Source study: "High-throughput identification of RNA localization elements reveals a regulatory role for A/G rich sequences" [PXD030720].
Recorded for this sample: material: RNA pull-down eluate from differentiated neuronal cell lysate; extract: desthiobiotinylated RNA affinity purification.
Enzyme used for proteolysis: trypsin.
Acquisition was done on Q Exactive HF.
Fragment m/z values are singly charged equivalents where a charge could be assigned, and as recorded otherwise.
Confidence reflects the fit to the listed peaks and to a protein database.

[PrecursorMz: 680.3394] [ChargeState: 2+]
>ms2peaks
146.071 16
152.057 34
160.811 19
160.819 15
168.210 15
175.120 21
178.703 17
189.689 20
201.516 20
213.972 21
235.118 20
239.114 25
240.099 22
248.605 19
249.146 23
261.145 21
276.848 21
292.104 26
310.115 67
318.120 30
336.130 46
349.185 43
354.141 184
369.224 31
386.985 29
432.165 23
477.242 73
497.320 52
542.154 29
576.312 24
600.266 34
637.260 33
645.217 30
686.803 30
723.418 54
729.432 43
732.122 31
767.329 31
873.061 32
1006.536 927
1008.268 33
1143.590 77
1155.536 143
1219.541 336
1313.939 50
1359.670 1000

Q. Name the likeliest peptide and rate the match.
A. DTHPGEPEKPPR
Est. probability: 0.99

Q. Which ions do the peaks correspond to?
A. precursor at 1359.670, y9 at 1006.536, b3 at 354.141, y10 at 1143.590, y6 at 723.418, y4 at 497.320, b3-H2O at 336.130, b6 at 637.260, y3 at 369.224, y1 at 175.120

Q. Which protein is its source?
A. Myelin expression factor 2 (Myef2, Q8C854), residues 26 to 37.